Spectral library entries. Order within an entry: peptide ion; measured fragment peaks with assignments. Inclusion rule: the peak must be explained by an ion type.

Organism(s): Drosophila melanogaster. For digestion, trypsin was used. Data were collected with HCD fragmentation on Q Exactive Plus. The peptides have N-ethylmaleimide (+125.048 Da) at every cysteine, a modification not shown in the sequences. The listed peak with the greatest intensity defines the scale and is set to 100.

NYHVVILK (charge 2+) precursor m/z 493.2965
mz:72.0816 ab:35 V immonium
mz:84.0814 ab:44 K-NH3 immonium
mz:86.0971 ab:100 L/I immonium
mz:87.0559 ab:7 a1
mz:110.0717 ab:42 H immonium
mz:129.1025 ab:60 y1-H2O
mz:130.0865 ab:32 y1-NH3
mz:136.0758 ab:35 Y immonium
mz:147.1129 ab:58 y1
mz:237.1349 ab:8 internal HV
mz:250.1187 ab:45 a2
mz:260.1970 ab:16 y2
mz:278.1136 ab:6 b2
mz:301.1297 ab:5 internal YH
mz:336.2030 ab:6 internal HVV
mz:354.7419 ab:37 y6(2+)
mz:373.2815 ab:7 y3
mz:397.1618 ab:6 b3-H2O
mz:415.1719 ab:14 b3
mz:436.2737 ab:18 y7(2+)
mz:449.2881 ab:7 internal HVVI
mz:472.3498 ab:7 y4
mz:484.7804 ab:14 precursor-NH3(2+)
mz:514.2416 ab:11 b4
mz:571.4171 ab:11 y5
mz:613.3091 ab:17 b5
mz:708.4772 ab:29 y6
mz:726.3932 ab:15 b6
Posterior probability: 0.99

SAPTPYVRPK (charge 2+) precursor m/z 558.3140
mz:84.0815 ab:13 K-NH3 immonium
mz:129.1025 ab:20 y1-H2O
mz:130.0865 ab:5 y1-NH3
mz:131.0818 ab:22 a2
mz:136.0760 ab:7 Y immonium
mz:147.1129 ab:11 y1
mz:159.0766 ab:12 b2
mz:169.0971 ab:3 internal AP
mz:171.1129 ab:33 internal PT-CO
mz:181.0972 ab:4 internal PT-H2O
mz:199.1079 ab:63 internal PT
mz:244.1658 ab:4 y2
mz:256.1294 ab:5 b3
mz:357.1772 ab:5 b4
mz:380.2295 ab:73 y6(2+)
mz:383.2406 ab:3 y3-NH3
mz:400.2662 ab:3 y3
mz:421.7488 ab:4 y7-H2O(2+)
mz:430.7534 ab:11 y7(2+)
mz:470.2751 ab:17 y8-H2O(2+)
mz:479.2801 ab:66 y8(2+)
mz:499.3370 ab:3 y4
mz:549.3082 ab:5 precursor-H2O(2+)
mz:662.3990 ab:6 y5
mz:759.4515 ab:100 y6
mz:860.4962 ab:10 y7
mz:957.5521 ab:12 y8
Posterior probability: 0.99